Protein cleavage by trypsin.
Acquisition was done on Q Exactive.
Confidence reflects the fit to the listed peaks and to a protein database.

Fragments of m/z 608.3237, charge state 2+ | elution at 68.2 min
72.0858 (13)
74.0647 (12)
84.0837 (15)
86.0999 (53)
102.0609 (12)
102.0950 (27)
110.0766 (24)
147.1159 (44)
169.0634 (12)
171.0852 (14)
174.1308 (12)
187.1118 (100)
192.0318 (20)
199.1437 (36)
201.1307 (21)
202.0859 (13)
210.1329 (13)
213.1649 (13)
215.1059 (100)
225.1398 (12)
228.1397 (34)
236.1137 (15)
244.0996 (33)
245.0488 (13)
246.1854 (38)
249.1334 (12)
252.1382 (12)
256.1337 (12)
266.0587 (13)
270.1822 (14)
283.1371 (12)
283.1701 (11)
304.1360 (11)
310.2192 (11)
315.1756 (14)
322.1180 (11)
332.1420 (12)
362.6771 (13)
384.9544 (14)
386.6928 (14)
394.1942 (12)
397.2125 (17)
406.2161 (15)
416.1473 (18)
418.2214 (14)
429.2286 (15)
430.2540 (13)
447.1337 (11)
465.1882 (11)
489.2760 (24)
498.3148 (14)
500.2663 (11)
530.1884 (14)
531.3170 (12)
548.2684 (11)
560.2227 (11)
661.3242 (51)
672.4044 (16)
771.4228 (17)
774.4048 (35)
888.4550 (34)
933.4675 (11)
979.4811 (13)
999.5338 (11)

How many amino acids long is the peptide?
12 residues.

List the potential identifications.
DVLNLGDAGDVK
Certainty: very strong
Other contenders: none in contention

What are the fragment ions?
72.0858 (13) unknown
74.0647 (12) unknown
84.0837 (15) Imm-K-NH3
86.0999 (53) Imm-L/I
102.0609 (12) unknown
102.0950 (27) unknown
110.0766 (24) unknown
147.1159 (44) y1
169.0634 (12) unknown
171.0852 (14) unknown
174.1308 (12) unknown
187.1118 (100) a2
192.0318 (20) unknown
199.1437 (36) unknown
201.1307 (21) unknown
202.0859 (13) unknown
210.1329 (13) unknown
213.1649 (13) unknown
215.1059 (100) b2
225.1398 (12) unknown
228.1397 (34) unknown
236.1137 (15) unknown
244.0996 (33) internal-GDA
245.0488 (13) unknown
246.1854 (38) y2
249.1334 (12) unknown
252.1382 (12) unknown
256.1337 (12) unknown
266.0587 (13) unknown
270.1822 (14) unknown
283.1371 (12) unknown
283.1701 (11) unknown
304.1360 (11) unknown
310.2192 (11) unknown
315.1756 (14) unknown
322.1180 (11) unknown
332.1420 (12) unknown
362.6771 (13) unknown
384.9544 (14) unknown
386.6928 (14) unknown
394.1942 (12) unknown
397.2125 (17) unknown
406.2161 (15) unknown
416.1473 (18) unknown
418.2214 (14) unknown
429.2286 (15) unknown
430.2540 (13) unknown
447.1337 (11) unknown
465.1882 (11) unknown
489.2760 (24) y5
498.3148 (14) unknown
500.2663 (11) unknown
530.1884 (14) unknown
531.3170 (12) unknown
548.2684 (11) unknown
560.2227 (11) unknown
661.3242 (51) y7
672.4044 (16) unknown
771.4228 (17) unknown
774.4048 (35) y8
888.4550 (34) y9
933.4675 (11) unknown
979.4811 (13) unknown
999.5338 (11) unknown

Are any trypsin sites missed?
There are none.

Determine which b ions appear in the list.
b2.